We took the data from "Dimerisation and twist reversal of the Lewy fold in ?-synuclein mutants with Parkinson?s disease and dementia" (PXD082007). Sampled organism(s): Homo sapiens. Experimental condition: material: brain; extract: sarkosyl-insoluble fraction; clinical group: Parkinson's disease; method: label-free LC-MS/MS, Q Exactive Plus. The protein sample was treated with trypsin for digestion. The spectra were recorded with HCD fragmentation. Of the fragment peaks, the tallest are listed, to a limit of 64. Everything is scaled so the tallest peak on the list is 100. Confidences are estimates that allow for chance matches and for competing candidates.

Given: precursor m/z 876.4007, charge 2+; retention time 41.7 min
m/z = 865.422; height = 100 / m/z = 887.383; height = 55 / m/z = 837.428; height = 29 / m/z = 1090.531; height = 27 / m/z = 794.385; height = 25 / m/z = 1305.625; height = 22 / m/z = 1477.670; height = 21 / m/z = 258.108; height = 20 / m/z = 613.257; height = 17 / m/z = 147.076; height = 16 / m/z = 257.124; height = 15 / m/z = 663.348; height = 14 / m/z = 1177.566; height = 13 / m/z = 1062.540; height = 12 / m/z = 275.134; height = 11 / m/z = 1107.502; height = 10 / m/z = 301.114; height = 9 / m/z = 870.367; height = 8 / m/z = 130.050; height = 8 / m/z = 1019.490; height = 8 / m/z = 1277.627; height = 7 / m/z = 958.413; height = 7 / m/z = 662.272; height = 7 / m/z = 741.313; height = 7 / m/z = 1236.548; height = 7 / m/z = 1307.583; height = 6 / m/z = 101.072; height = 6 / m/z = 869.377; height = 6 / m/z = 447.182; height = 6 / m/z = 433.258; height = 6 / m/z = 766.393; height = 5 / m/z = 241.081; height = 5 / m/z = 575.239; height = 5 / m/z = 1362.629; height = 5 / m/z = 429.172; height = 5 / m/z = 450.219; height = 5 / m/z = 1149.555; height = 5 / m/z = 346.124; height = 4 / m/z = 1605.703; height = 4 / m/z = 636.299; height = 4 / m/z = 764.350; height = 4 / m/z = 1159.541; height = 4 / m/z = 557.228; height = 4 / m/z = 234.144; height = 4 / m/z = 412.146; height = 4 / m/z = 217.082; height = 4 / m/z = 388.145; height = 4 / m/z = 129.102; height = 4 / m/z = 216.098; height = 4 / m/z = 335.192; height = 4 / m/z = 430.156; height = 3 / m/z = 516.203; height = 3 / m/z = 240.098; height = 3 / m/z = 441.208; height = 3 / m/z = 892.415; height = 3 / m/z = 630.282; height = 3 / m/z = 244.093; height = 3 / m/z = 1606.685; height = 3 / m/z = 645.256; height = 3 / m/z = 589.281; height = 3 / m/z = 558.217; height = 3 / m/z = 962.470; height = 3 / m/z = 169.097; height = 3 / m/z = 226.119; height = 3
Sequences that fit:
* IYRTEMAPGASQGDQQ [0.99]
Chemical formula: C72H114N22O27S; Calculated mass: 1750.7944 Da; Precursor error: -4.3 ppm; Share of listed intensity explained: 83%; Backbone bonds with an ion: 12 of 15; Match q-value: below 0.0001; Organism: Homo sapiens; Residues the ladder does not order: I1-R3, T4-E5
Peak identities:
y1	147.08
y2	275.13
y4	447.18
y5	575.24
y6	662.27
y9	887.38
y10	958.41
b3	433.26
b5	663.35
b6	794.39
b7	865.42
b8	962.47
b9	1019.49
b10	1090.53
b11	1177.57
b11²⁺	589.28
b12	1305.63
b13	1362.63
b14	1477.67
b15	1605.70
y1-NH3	130.05
y2-H2O	257.12
y2-NH3	258.11
y4-H2O	429.17
y4-NH3	430.16
y5-H2O	557.23
y5-NH3	558.22
y6-NH3	645.26
y9-H2O	869.38
y9-NH3	870.37
b11-H2O	1159.54
a6	766.39
a7	837.43
a10	1062.54
a12	1277.63
int(AP)	169.10
int(SQ)	216.10
int(APG)	226.12
int(DQ)	244.09
int(QGD)	301.11
int(SQGD)	388.15
int(PGASQ)	441.21
imm Q	101.07